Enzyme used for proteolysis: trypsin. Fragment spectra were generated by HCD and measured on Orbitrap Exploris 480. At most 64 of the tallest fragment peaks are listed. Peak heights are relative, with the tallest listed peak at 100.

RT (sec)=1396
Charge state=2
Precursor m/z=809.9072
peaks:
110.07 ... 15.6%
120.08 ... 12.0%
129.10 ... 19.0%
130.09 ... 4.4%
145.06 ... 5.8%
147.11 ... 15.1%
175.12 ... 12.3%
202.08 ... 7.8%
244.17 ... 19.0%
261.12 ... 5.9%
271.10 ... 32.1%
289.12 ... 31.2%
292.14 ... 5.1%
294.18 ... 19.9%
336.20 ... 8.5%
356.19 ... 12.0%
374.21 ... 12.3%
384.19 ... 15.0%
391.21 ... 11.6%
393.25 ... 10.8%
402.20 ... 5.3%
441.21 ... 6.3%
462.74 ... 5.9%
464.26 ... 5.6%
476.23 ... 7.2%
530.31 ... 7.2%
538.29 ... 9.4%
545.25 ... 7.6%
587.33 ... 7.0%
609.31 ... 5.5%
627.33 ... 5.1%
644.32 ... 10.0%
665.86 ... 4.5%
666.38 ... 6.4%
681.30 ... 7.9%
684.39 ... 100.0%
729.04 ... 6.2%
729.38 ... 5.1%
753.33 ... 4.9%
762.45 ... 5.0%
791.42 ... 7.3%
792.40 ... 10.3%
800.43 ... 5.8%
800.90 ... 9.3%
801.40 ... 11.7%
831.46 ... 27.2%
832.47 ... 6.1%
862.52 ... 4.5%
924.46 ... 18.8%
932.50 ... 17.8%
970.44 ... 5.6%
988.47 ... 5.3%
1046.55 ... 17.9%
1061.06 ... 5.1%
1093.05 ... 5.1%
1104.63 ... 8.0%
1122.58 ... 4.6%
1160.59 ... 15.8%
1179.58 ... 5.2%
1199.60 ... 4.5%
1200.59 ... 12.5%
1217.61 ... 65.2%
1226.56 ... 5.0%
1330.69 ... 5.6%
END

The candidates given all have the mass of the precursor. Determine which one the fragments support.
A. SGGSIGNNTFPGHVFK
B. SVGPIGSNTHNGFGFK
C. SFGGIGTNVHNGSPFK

Option A: SGGSIGNNTFPGHVFK. Counting the matched b and y ions gives 19 for A, 2 for B and 2 for C.

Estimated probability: 99%
Peak identities:
147.11,y1
294.18,y2
393.25,y3
530.31,y4
587.33,y5
684.39,y6
831.46,y7
932.50,y8
1046.55,y9
1160.59,y10
1217.61,y11
609.31,y11^2
1330.69,y12
665.86,y12^2
145.06,b2
202.08,b3
289.12,b4
402.20,b5
1226.56,b13
129.10,y1-H2O
130.09,y1-NH3
1199.60,y11-H2O
1200.59,y11-NH3
271.10,b4-H2O
384.19,b5-H2O
441.21,b6-H2O
261.12,a4
374.21,a5
800.90,p-H2O^2
801.40,p-NH3^2
292.14,int PGH
391.21,int PGHV
110.07,Imm-H
120.08,Imm-F
Likely also present: VVHQYMETFNGPTPSHMEVPK, charge 3, m/z 810.06; its peaks: y2 244.17, b3 336.20, b4 464.26, b5 627.33, b8 988.47, y11 1179.58